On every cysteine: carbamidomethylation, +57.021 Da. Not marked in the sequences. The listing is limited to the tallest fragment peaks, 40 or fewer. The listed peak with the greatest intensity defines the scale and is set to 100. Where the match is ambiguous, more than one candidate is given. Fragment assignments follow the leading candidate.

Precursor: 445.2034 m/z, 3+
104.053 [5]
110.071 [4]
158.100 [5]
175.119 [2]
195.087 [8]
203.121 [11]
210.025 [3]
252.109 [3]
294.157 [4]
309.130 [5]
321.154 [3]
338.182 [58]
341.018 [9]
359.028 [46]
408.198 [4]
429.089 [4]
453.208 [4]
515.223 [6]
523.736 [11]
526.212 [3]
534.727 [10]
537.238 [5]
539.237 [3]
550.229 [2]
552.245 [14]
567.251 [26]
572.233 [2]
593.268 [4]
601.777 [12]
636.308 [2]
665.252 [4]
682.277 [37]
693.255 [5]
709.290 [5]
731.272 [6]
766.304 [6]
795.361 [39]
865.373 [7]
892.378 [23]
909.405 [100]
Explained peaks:
175.12	y1 +R
338.18	y2 +Y
453.21	y3 +D
567.25	y4 +N
682.28	y5 +D
795.36	y6 +L
909.41	y7 +N
523.74	y8 2+ +H
552.25	y9 2+ +G
601.78	y10 2+ +V
539.24	b5
321.15	y2-NH3
550.23	y4-NH3
665.25	y5-NH3
892.38	y7-NH3
515.22	y8-NH3 2+
593.27	y10-NH3 2+
203.12	a2
195.09	int GH
252.11	int HN
294.16	int VGH
309.13	int GHN
408.20	int VGHN
104.05	Imm-M
110.07	Imm-H
Sequence: MVGHNLDNDYR (0.99)
Modifications: none; Formula: C55H84N18O19S; Precursor mass error: +0.2 ppm; Matched intensity: 77%; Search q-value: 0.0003; From protein: Conserved secreted protein (CMN_00466, A0AAI8ZGD3); Measured neutral mass: 1332.588 Da; Order not fixed by the main ion series: none

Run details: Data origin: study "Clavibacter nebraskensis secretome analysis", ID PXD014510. The biological source of the sample is Clavibacter nebraskensis NCPPB 2581. Experimental condition: material: bacterial secretome; strain: DOAB232 (weakly aggressive); medium: tomato xylem sap (non-host). Protease used: trypsin. Instrument = Q Exactive.